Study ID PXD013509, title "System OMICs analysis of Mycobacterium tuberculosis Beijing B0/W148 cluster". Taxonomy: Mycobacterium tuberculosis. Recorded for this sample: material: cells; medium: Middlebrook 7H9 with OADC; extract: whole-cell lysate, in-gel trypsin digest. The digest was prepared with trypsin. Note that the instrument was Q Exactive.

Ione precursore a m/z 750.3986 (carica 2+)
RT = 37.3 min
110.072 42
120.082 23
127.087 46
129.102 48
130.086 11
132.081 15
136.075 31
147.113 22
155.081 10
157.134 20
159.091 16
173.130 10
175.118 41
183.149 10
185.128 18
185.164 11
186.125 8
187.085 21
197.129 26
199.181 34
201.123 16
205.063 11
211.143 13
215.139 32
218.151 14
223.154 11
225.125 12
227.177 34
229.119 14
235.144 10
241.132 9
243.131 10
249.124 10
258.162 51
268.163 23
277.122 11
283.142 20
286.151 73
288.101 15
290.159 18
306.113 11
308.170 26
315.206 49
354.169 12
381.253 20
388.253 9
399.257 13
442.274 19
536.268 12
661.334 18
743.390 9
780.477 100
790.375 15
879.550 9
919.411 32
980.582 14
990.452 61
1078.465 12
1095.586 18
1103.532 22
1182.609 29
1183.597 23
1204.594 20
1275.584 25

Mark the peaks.
175.12 [y1], 205.06 [b2], 288.10 [b3-18], 306.11 [b3], 442.27 [y4], 780.48 [y8], 879.55 [y9], 980.58 [y10]

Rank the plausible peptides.
- GM(ox)TVDTVPIGAPIGR [almost certain]
Likely also present: LLATLAEEQATADR (2+), giving 227.18 [b2], 399.26 [b4], 919.41 [y8], 990.45 [y9], 1103.53 [y10]